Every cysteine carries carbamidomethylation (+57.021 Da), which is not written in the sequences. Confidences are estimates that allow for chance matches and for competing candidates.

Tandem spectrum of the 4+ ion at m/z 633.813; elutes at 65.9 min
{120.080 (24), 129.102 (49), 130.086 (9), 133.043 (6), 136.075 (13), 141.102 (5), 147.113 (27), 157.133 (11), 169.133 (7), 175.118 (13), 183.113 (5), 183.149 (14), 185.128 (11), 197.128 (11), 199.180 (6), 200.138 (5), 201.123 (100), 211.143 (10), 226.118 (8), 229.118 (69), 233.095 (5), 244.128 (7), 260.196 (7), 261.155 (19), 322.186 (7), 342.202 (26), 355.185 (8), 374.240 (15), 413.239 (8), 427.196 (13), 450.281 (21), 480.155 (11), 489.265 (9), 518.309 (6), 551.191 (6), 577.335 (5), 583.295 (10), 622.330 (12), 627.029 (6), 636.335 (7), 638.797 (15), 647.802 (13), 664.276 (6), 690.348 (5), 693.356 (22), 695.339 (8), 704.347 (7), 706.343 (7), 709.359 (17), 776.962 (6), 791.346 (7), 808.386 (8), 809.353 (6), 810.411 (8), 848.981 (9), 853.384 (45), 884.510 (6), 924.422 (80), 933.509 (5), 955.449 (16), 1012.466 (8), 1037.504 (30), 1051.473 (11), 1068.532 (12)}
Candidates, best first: {"(ac)-QAYSYAVENAKDIIACGFDINK": "probable"}
Mods: acetylation on the N-terminus; Molecular formula: C112H170N28O37S; Calculated mass: 2531.2002 Da; Intensity explained: 43%; Taxon: Homo sapiens; Measured neutral mass: 2531.223 Da; Order not fixed by the main ion series: Q1-I13
Annotation:
{120.080 (24) (Imm-F), 129.102 (49) (y1-H2O), 130.086 (9) (y1-NH3), 133.043 (6) (Imm-C(cam)), 136.075 (13) (Imm-Y), 141.102 (5) (none), 147.113 (27) (y1), 157.133 (11) (none), 169.133 (7) (none), 175.118 (13) (none), 183.113 (5) (none), 183.149 (14) (none), 185.128 (11) (none), 197.128 (11) (none), 199.180 (6) (none), 200.138 (5) (none), 201.123 (100) (none), 211.143 (10) (none), 226.118 (8) (none), 229.118 (69) (none), 233.095 (5) (none), 244.128 (7) (y2-NH3), 260.196 (7) (none), 261.155 (19) (y2), 322.186 (7) (none), 342.202 (26) (int(DII)), 355.185 (8) (none), 374.240 (15) (y3), 413.239 (8) (int(DIIA)), 427.196 (13) (y7++), 450.281 (21) (none), 480.155 (11) (int(CGFD)), 489.265 (9) (y4), 518.309 (6) (none), 551.191 (6) (none), 577.335 (5) (none), 583.295 (10) (none), 622.330 (12) (none), 627.029 (6) (none), 636.335 (7) (y5), 638.797 (15) (none), 647.802 (13) (none), 664.276 (6) (none), 690.348 (5) (none), 693.356 (22) (y6), 695.339 (8) (none), 704.347 (7) (none), 706.343 (7) (none), 709.359 (17) (none), 776.962 (6) (none), 791.346 (7) (none), 808.386 (8) (none), 809.353 (6) (none), 810.411 (8) (none), 848.981 (9) (none), 853.384 (45) (y7), 884.510 (6) (none), 924.422 (80) (y8), 933.509 (5) (none), 955.449 (16) (none), 1012.466 (8) (none), 1037.504 (30) (y9), 1051.473 (11) (none), 1068.532 (12) (none)}

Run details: The biological source of the sample is Homo sapiens. Conditions of this sample: clinical group: histologically normal; time: adult; material: CD8+ T cells; extract: SDS-PAGE gel protein fractionation; method: gel fractionation, LTQ Orbitrap Elite; fraction: 17. Dissociation method: HCD.